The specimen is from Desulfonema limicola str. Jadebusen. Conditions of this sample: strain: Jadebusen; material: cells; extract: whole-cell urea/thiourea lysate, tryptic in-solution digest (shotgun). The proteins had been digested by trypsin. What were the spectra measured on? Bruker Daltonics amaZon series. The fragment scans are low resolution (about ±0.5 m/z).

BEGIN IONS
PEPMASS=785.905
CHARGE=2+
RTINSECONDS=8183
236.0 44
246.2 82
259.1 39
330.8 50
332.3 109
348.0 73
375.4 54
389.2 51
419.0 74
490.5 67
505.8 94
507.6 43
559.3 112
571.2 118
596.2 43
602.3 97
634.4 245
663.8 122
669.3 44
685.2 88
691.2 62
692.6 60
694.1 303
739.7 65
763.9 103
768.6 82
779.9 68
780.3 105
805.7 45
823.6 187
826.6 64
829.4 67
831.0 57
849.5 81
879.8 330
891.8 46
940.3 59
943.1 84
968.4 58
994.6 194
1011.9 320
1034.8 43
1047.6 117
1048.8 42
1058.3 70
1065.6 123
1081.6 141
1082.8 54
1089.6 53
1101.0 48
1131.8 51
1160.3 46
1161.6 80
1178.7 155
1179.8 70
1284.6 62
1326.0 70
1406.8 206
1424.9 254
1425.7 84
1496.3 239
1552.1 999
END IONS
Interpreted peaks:
| m/z | ion |
|---|---|
| 246.2 | y2 +VK |
| 634.4 | y6 |
| 879.8 | y8 +MN |
| 1081.6 | y10 +SD |
| 694.1 | y13++ +FSA |
| 332.3 | b3 +AIF |
| 490.5 | b5 +SA |
| 692.6 | b7 +SD |
| 823.6 | b8 +M |
| 1065.6 | b11 +NGA |
| 1178.7 | b12 +L |
| 1424.9 | b14 +FV |
| 375.4 | y3-H2O |
| 1047.6 | b11-H2O |
| 1161.6 | b12-NH3 |
| 1406.8 | b14-H2O |
| 994.6 | y9 or b10 |
| 1048.8 | b11-H2O M+1 |
| 1179.8 | b12 M+1 |
Matches:
1) AIFSASDMNGALFVK (confident)
Calculated monoisotopic mass: 1569.7861 Da
Intensity explained: 40%
Protein match: Immunoglobulin-like fold-containing (dnl_07820, A0A975B4D1)
Neutral mass: 1569.795 Da
Order not fixed by the main ion series: A1-I2, S4-A5, S6-D7, G10-A11